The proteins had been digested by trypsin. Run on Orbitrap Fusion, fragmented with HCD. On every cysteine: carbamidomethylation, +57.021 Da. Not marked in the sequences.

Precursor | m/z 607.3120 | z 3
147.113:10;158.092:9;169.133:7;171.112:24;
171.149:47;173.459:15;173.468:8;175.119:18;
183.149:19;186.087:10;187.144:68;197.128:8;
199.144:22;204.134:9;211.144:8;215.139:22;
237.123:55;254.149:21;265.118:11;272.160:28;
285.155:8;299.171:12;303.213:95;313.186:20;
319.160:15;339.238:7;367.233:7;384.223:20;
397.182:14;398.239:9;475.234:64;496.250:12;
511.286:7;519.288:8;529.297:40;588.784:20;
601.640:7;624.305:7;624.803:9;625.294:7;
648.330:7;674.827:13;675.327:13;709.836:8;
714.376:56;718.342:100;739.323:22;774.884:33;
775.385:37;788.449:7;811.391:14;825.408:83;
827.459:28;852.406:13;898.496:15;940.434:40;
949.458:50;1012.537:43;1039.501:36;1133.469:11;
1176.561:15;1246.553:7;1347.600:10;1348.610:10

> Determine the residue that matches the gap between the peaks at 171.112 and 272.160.
For a gap of 101.048, the match is threonine (T), with residue mass 101.048.

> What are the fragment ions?
175.119 = y1+ +R; 303.213 = y2+ +K; 519.288 = y4+ +TD; 648.330 = y5+ +E; 811.391 = y6+ +Y; 940.434 = y7+ +E; 1039.501 = y8+ +V; 1176.561 = y9+ +H; 588.784 = y9++; 624.305 = y10++ +A; 674.827 = y11++ +T; 718.342 = y12++ +S; 774.884 = y13++ +I; 825.408 = y14++ +T; 171.112 = b2+ +GI; 272.160 = b3+ +T; 158.092 = y1-NH3+; 709.836 = y12-NH3++; 254.149 = b3-H2O+; 367.233 = b4-H2O+; 601.640 = parent-NH3+++; 187.144 = internal IT-CO; 197.128 = internal IT-H2O; 215.139 = internal IT; 397.182 = internal STAH; 624.803 = y10++ 13C; 675.327 = y11++ 13C; 775.385 = y13++ 13C

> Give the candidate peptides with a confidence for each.
GITISTAHVEYETDKR
How sure: 0.99
Could also be: nothing close
Looks chimeric with: VVNALGQPIDGK (2+), giving 147.113 = y1+; 199.144 = b2+; 204.134 = y2+; 313.186 = b3+; 319.160 = y3+; 384.223 = b4+; 529.297 = y5+; 714.376 = y7+; 827.459 = y8+; 898.496 = y9+; 1012.537 = y10+